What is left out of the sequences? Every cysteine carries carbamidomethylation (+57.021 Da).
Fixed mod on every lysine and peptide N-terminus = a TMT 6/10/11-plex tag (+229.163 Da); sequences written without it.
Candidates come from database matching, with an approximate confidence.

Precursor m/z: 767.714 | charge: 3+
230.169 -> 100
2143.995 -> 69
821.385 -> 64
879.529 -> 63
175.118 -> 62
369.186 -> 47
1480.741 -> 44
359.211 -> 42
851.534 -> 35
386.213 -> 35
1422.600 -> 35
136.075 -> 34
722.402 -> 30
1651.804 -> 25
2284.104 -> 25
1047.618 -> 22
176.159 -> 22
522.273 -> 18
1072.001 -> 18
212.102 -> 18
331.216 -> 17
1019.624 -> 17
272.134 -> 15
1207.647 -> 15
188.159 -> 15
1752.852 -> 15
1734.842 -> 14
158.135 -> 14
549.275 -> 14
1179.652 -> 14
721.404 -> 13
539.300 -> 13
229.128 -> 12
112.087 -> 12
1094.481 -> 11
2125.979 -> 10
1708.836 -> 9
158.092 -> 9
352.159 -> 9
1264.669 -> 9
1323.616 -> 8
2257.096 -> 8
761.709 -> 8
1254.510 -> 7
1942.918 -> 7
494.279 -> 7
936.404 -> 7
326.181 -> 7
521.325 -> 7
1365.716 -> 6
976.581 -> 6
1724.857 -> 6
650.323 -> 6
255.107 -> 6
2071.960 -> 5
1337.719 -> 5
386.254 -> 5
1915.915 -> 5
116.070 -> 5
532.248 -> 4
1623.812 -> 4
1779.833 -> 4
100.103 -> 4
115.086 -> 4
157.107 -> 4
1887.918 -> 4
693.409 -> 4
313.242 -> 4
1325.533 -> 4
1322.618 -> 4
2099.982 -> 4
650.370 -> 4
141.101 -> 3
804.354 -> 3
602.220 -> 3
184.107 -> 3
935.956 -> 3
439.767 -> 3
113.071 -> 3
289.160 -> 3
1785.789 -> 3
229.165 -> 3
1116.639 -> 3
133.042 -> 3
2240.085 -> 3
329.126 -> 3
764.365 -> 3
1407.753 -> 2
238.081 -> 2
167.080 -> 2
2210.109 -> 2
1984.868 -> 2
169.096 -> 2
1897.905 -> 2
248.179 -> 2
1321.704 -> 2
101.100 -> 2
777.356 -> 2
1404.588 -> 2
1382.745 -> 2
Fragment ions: y(1)+ +R = 175.118 | y(2)+ +N = 289.160 | y(3)+ +P = 386.213 | y(4)+ +Y = 549.275 | y(5)+ +T = 650.323 | y(6)+ +N = 764.365 | y(7)+ +G = 821.385 | y(8)+ +D = 936.404 | y(10)+ +GT = 1094.481 | y(11)+ +C = 1254.510 | y(13)+ +PA = 1422.600 | y(15)+ +YK = 1942.918 | b(1)+ +E = 359.211 | b(2)+ +Y = 522.273 | b(3)+ +K = 879.529 | b(4)+ +P = 976.581 | b(5)+ +A = 1047.618 | b(6)+ +C = 1207.647 | b(7)+ +G = 1264.669 | b(8)+ +T = 1365.716 | b(9)+ +D = 1480.741 | b(11)+ +GN = 1651.804 | b(12)+ +T = 1752.852 | b(13)+ +Y = 1915.915 | y(1)-H2O+ = 157.107 | y(1)-NH3+ = 158.092 | y(2)-NH3+ = 272.134 | y(3)-NH3+ = 369.186 | y(4)-NH3+ = 532.248 | y(7)-NH3+ = 804.354 | y(13)-H2O+ = 1404.588 | b(12)-H2O+ = 1734.842 | b(13)-H2O+ = 1897.905 | a(1)+ = 331.216 | a(2)+ = 494.279 | a(3)+ = 851.534 | a(5)+ = 1019.624 | a(6)+ = 1179.652 | a(8)+ = 1337.719 | a(11)+ = 1623.812 | a(12)+ = 1724.857 | a(13)+ = 1887.918 | precursor-H2O+++ = 761.709 | internal PA-CO = 141.101 | internal PA = 169.096 | internal PN-CO = 184.107 | internal PN = 212.102 | internal PAC = 329.126 | internal YK = 521.325 | internal PACGTD = 602.220 | immonium R-NH3 = 112.087 | immonium C(cam) = 133.042 | immonium Y = 136.075 | intact tag = 230.169
Assignment: EYKPACGTDGNTYPNR - 99%
Modified residues: only the fixed ones
Chemical formula: C93[13C]8H155N25[15N]2O32S
Matched intensity: 71%
Bonds covered: 15 of 15
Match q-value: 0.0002
Source protein: Kazal-like domain-containing protein (NEMVEDRAFT_v1g113651, A7SCV8)
Protein's organism: Nematostella vectensis

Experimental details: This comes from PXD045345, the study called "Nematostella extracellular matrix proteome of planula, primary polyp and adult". The specimen is from Nematostella vectensis. Enzyme: trypsin. Tandem mass spectra were obtained on Q Exactive.